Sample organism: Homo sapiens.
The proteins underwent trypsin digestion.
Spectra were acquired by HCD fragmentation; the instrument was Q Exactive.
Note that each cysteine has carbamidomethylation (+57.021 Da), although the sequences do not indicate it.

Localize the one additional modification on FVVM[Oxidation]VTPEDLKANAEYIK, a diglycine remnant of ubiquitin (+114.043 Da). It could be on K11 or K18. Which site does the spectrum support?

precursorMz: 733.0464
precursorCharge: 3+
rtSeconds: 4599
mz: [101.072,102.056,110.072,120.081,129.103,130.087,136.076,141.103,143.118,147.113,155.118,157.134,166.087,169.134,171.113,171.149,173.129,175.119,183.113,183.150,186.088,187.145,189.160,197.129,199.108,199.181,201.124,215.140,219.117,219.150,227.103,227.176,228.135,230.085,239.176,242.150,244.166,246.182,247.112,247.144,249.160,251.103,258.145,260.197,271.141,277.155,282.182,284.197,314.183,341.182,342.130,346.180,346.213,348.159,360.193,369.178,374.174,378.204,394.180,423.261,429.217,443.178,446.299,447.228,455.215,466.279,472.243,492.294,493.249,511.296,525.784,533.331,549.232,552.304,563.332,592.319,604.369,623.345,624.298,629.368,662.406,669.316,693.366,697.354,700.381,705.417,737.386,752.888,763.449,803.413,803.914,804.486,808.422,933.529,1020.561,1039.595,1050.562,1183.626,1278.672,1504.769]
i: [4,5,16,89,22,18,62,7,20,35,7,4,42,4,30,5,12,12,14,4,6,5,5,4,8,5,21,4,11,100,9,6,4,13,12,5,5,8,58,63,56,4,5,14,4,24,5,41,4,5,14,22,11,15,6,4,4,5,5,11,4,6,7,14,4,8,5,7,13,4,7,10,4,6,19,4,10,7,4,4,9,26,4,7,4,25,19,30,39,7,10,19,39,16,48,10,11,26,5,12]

Localization to K11 is in line with y1 at 147.113, y2 at 260.197 and y7 at 808.422; localization to K18 is not. The peptide is FVVM[Oxidation]VTPEDLK[GG]ANAEYIK, with the modification on K11.

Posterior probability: 0.99
Assigned peaks: 102.06 immonium E | 120.08 immonium F | 129.10 y1-18 | 130.09 y1-17 | 136.08 immonium Y | 147.11 y1 | 219.15 a2 | 247.14 b2 | 260.20 y2 | 342.13 internal PED | 346.18 internal VVM[Oxidation] | 346.21 b3 | 348.16 internal M[Oxidation]VT | 360.19 y6-18(2+) | 423.26 y3 | 443.18 internal TPED | 447.23 internal VM[Oxidation]VT | 455.22 internal PEDL | 493.25 b4 | 525.78 y8(2+) | 552.30 y4 | 592.32 b5 | 623.35 y5 | 629.37 b6-64 | 693.37 b6 | 697.35 internal PEDLK[GG] | 737.39 y6 | 752.89 y12(2+) | 803.41 y13(2+) | 803.91 y13(2+)+i | 808.42 y7 | 1050.56 y8 | 1278.67 y10 | 1504.77 y12